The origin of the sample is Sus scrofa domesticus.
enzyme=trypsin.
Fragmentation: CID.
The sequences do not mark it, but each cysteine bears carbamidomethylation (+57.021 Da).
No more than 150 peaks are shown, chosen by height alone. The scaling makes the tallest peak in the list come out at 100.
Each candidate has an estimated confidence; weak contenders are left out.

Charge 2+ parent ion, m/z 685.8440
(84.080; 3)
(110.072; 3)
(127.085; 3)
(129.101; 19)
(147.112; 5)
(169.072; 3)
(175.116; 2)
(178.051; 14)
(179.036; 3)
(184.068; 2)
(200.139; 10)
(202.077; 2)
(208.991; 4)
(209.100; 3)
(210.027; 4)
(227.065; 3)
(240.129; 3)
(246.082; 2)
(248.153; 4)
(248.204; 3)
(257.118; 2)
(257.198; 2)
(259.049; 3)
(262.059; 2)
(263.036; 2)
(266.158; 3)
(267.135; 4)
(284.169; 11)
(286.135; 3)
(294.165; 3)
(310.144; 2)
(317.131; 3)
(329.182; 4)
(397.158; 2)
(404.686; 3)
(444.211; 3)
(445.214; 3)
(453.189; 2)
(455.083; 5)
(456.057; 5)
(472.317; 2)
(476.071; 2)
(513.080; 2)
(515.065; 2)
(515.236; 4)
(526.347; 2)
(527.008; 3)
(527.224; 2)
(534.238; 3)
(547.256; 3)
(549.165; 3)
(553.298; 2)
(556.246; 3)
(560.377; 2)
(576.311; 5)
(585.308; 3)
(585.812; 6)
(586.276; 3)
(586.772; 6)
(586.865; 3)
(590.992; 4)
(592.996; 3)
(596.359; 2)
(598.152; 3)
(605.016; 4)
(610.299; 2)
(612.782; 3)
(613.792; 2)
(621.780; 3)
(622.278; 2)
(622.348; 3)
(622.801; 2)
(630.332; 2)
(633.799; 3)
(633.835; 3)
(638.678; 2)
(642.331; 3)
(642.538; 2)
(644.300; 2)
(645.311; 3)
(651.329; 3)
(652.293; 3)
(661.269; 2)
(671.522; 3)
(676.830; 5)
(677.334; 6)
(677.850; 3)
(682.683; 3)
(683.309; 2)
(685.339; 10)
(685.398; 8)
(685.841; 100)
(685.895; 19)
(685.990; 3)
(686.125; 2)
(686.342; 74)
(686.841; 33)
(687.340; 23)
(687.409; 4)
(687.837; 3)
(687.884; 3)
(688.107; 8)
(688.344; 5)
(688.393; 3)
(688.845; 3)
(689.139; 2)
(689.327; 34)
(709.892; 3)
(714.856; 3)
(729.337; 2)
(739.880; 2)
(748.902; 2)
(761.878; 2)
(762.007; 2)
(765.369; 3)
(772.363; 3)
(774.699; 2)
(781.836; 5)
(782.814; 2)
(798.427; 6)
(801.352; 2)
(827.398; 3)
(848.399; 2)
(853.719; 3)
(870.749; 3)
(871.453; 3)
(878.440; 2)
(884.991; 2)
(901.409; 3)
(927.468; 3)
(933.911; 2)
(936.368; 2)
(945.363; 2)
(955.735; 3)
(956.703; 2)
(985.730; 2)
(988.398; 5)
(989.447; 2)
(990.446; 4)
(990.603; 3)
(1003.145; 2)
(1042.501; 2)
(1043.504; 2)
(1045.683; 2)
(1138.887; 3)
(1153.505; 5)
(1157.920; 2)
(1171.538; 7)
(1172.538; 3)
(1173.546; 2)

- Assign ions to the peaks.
  147.11: y1 | 284.17: y2 | 515.24: y4 | 798.43: y7 | 927.47: y8 | 1042.50: y9 | 1171.54: y10 | 586.28: y10 2+ | 200.14: b2 | 329.18: b3 | 444.21: b4 | 612.78: b11 2+ | 129.10: y1-H2O | 266.16: y2-H2O | 1153.51: y10-H2O | 676.83: prec-H2O 2+ | 677.33: prec-NH3 2+ | 685.84: prec 2+ | 84.08: K-NH3 immonium | 110.07: H immonium | 1043.50: y9 isotope | 1172.54: y10 isotope | 1173.55: y10 2nd isotope

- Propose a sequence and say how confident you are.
  AKEDELGLCAHK 99%